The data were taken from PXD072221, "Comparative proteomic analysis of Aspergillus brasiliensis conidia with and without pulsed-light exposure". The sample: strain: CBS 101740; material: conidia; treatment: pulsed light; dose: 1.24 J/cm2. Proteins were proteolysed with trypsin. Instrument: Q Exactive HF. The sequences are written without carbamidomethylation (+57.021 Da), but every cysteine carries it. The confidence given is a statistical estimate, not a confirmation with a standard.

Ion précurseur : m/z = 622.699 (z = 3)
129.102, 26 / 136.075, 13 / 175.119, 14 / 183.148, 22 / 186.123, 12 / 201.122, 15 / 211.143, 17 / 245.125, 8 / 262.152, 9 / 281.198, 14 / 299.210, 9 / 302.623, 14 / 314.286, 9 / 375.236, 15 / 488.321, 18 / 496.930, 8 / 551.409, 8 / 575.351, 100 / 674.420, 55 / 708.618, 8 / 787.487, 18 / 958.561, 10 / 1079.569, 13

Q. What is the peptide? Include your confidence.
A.
1) GKLPIVDANGNLVSLLSR 99%

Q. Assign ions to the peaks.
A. [(575.35, "y5"), (674.42, "y6"), (183.15, "int LP-CO"), (488.32, "y4"), (211.14, "int LP"), (201.12, "int SL"), (375.24, "y3"), (175.12, "y1"), (281.20, "b3-H2O"), (1079.57, "b11"), (186.12, "b2"), (958.56, "y9"), (262.15, "y2"), (299.21, "b3"), (245.13, "y2-NH3")]

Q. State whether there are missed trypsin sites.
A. Yes, 1; the enzyme did not cut after K2.

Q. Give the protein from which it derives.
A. Inosine-5'-monophosphate dehydrogenase (ASPBRDRAFT_42584, A0A1L9UMC6), residues 134 to 151.